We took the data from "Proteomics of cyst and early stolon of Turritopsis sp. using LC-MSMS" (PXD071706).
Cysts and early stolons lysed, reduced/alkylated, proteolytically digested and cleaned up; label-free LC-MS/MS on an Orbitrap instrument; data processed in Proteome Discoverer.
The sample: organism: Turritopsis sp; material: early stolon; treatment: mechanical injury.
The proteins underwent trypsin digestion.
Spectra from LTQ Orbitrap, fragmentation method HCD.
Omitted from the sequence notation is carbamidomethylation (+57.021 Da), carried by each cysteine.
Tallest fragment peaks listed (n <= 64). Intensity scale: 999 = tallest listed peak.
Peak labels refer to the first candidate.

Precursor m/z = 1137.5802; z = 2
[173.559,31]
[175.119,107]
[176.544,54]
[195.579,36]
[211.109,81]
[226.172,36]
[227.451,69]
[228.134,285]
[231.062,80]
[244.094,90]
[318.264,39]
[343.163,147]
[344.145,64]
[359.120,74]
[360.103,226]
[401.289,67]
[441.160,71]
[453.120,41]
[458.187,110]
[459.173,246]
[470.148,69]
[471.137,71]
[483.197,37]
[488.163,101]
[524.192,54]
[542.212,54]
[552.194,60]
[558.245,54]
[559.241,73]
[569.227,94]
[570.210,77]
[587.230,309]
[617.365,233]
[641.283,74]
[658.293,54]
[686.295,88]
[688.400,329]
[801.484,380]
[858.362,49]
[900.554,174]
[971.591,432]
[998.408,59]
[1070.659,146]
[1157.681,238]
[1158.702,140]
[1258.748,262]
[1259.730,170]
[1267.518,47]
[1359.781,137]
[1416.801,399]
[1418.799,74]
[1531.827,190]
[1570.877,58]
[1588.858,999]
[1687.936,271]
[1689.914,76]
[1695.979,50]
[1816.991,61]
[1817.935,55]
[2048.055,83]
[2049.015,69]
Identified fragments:
| m/z | ion |
|---|---|
| 1588.858 | y16 |
| 971.591 | y9 |
| 1416.801 | y14 |
| 801.484 | y7 |
| 688.400 | y6 |
| 587.230 | b5 |
| 228.134 | b2 |
| 1687.936 | y17 |
| 1258.748 | y12 |
| 459.173 | int DDEV |
| 1157.681 | y11 |
| 617.365 | y5 |
| 360.103 | int DDE |
| 1531.827 | y15 |
| 900.554 | y8 |
| 343.163 | b3 |
| 1070.659 | y10 |
| 1359.781 | y13 |
| 458.187 | b4 |
| 175.119 | y1 |
| 488.163 | int QDDE |
| 569.227 | b5-H2O |
| 244.094 | int QD |
| 686.295 | b6 |
| 211.109 | b2-NH3 |
| 231.062 | int DD |
| 570.210 | b5-NH3 |
| 359.120 | int QDD |
| 559.241 | a5 |
| 441.160 | b4-NH3 |
| 401.289 | y3 |
| 344.145 | int DEV |
| 1816.991 | y18 |
| 998.408 | b10-H2O |
| 858.362 | b8 |
Proposed sequence: VQDDEVGDGTTSVAVLASELLR (confidence 0.99)
Theoretical neutral mass: 2273.1387 Da | Bond coverage: 18 of 21 | Measured neutral mass: 2273.146 Da